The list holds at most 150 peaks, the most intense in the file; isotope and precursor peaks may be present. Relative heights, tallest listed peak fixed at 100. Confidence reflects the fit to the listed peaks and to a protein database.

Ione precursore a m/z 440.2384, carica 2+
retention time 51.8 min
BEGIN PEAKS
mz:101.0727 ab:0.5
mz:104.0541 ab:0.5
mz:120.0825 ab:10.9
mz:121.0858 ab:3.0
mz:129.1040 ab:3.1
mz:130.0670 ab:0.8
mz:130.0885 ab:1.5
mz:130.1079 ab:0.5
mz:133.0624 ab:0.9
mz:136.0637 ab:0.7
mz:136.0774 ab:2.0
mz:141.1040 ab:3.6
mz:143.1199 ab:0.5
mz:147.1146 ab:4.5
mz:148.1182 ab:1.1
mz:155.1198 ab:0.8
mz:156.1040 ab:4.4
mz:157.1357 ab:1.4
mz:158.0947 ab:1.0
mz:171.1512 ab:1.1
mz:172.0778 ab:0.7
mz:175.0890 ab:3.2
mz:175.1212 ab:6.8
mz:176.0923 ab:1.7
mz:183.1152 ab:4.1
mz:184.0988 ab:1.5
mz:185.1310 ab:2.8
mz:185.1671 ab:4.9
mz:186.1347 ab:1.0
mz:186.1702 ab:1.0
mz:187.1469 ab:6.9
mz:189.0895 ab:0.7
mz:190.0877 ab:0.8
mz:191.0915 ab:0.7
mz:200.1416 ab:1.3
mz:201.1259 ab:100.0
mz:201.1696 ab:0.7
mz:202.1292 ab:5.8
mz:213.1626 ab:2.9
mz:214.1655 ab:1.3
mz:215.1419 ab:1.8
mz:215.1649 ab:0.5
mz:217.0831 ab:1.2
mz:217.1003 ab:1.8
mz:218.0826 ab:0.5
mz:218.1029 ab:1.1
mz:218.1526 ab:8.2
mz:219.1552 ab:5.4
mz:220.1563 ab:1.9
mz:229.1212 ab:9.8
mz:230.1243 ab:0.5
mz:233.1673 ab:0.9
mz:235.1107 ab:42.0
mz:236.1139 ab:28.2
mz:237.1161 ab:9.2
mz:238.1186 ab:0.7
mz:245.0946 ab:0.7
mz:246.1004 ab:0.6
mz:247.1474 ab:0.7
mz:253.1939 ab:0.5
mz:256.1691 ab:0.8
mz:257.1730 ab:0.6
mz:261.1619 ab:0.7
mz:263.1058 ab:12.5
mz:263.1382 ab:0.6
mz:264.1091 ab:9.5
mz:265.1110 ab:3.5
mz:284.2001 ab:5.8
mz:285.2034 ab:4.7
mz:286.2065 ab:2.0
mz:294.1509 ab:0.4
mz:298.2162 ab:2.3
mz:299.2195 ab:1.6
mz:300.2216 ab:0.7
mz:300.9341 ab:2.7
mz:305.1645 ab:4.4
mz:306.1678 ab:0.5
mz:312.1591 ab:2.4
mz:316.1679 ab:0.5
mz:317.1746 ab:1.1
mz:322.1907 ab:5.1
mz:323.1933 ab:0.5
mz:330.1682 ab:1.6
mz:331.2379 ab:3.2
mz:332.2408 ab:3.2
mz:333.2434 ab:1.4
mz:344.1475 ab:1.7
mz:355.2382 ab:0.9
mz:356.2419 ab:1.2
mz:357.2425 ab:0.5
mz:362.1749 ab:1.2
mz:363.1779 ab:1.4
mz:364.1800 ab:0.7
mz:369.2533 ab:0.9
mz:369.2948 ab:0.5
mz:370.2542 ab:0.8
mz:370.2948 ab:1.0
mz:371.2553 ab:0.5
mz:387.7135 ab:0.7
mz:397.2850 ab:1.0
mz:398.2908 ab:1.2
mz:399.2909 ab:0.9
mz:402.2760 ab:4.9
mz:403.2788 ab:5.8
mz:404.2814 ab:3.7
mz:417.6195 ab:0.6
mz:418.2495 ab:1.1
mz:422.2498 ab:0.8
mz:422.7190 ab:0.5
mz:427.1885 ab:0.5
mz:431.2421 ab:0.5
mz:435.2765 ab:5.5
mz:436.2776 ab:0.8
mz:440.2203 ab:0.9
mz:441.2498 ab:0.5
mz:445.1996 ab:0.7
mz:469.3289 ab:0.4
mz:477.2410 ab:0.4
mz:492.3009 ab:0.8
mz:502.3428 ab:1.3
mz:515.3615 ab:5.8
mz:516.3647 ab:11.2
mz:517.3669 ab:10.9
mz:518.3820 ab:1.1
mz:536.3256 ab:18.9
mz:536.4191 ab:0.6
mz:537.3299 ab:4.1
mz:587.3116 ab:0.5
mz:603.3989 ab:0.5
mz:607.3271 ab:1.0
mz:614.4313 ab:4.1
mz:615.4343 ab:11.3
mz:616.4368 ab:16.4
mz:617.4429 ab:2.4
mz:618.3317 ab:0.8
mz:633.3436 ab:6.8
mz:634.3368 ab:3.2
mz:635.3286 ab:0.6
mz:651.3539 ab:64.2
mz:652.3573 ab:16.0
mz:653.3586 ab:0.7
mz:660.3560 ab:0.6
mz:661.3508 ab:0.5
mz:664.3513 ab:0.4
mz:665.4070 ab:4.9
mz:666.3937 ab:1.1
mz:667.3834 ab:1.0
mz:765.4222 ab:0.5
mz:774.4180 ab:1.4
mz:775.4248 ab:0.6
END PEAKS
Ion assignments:
120.0825,immonium F
121.0858,immonium F M+1
158.0947,y1-NH3
175.1212,y1
187.1469,internal TL-CO
189.0895,internal DT-CO
201.1259,a2
202.1292,a2 M+1
215.1419,internal TL
217.0831,internal DT
229.1212,b2
230.1243,b2 M+1
233.1673,internal LF-CO
261.1619,internal LF
305.1645,y2-NH3
306.1678,y2-NH3 M+1
312.1591,internal IDT-H2O
317.1746,y5-H2O^2
322.1907,y2
323.1933,y2 M+1
330.1682,internal IDT
344.1475,b3
418.2495,y3-NH3
427.1885,b4-H2O
435.2765,y3
436.2776,y3 M+1
445.1996,b4
477.2410,internal DTLF
536.3256,y4
537.3299,y4 M+1
633.3436,y5-H2O
651.3539,y5
652.3573,y5 M+1
653.3586,y5 M+2
Leading candidate: DIDTLFR (confident, 99%)
Calculated mass: 878.4498 Da
Error: +14.2 ppm
Intensity explained: 47%
Bond coverage: 5 of 6
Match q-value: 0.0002
Order taken from the database: D1-I2
Another precursor seems to contribute: DFVIAIAK (2+, m/z 438.77): y1 147.1146, y2 218.1526, b2 263.1058, y3 331.2379, b3 362.1749, y4 402.2760, y5 515.3615, y6 614.4313

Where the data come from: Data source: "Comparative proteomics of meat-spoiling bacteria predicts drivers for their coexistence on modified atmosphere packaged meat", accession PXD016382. The sample: material: bacterial cells; medium: meat simulation medium; time: exponential growth phase. Proteolytic enzyme: trypsin. Data were collected with HCD fragmentation on Q Exactive HF-X.